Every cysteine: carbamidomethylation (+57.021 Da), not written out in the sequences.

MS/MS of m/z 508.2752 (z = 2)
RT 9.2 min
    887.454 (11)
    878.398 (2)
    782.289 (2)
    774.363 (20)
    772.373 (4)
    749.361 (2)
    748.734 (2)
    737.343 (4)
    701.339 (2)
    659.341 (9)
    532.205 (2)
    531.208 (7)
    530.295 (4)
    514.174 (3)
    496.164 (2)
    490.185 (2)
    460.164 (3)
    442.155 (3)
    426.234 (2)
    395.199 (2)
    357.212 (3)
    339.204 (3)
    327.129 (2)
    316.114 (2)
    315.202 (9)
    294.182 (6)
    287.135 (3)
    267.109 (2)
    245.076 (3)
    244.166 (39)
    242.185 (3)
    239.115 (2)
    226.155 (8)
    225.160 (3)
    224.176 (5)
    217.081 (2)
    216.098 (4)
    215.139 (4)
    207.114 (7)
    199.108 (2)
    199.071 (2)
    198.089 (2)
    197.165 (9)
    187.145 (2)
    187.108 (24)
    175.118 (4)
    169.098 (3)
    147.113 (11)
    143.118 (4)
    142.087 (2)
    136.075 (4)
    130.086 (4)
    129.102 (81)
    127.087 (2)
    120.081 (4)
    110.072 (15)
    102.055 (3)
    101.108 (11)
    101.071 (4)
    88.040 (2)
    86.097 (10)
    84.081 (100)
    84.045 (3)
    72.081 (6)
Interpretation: KIDGDDKPK, probability 0.75
Measured neutral mass: 1014.536 Da
Assignments:
mz,ion
84.081,immonium K-NH3
86.097,immonium L/I
88.040,immonium D
101.108,a1
129.102,y1-H2O
130.086,y1-NH3
147.113,y1
199.108,b4-NH3++
224.176,b2-H2O
225.160,b2-NH3
226.155,y2-H2O
242.185,b2
244.166,y2
339.204,b3-H2O
357.212,b3
659.341,y6
772.373,b7
774.363,y7
887.454,y8

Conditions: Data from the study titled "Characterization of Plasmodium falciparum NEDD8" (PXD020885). The sample under study is from Saccharomyces cerevisiae. Conditions of this sample: strain: BY4741; material: anti-HA immunoprecipitate of cell lysate; genotype: rub1 deletion expressing HA-tagged P. falciparum NEDD8; treatment: anti-HA immunoprecipitation; medium: YPD; extract: in-gel tryptic digest. Peptides were generated by digestion with trypsin. Tandem mass spectra were obtained on Q Exactive HF by means of HCD fragmentation.